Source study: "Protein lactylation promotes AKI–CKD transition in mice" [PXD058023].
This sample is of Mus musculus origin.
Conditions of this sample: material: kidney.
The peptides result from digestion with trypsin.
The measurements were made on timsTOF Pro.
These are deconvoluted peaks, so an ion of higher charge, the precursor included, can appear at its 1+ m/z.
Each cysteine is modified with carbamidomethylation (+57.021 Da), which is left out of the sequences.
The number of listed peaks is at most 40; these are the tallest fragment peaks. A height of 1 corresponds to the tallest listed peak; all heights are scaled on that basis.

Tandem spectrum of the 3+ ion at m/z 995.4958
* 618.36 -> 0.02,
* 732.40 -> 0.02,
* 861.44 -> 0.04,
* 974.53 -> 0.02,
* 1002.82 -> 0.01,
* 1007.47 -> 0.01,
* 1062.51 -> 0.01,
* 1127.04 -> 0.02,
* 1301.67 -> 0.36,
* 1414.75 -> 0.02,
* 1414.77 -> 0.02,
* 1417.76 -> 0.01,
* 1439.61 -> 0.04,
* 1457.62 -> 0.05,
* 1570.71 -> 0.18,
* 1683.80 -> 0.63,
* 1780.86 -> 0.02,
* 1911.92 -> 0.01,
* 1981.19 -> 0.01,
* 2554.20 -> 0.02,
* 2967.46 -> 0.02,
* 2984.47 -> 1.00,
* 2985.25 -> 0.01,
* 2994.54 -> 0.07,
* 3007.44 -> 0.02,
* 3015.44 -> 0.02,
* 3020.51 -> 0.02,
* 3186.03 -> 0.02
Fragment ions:
| m/z | ion |
|---|---|
| 618.36 | y4 |
| 732.40 | y5 |
| 861.44 | y6 |
| 974.53 | y7 |
| 1301.67 | y10 |
| 1414.75 | y11 |
| 1457.62 | b13 |
| 1570.71 | b14 |
| 1683.80 | b15 |
| 1780.86 | b16 |
| 1062.51 | b19^2+ |
| 1127.04 | b20^2+ |
| 1439.61 | b13-H2O |
| 2984.47 | prec |
Top candidate: FPHLHSCFSGGETLLPETLENWK[+86.0368]AK
Certainty: low, 40%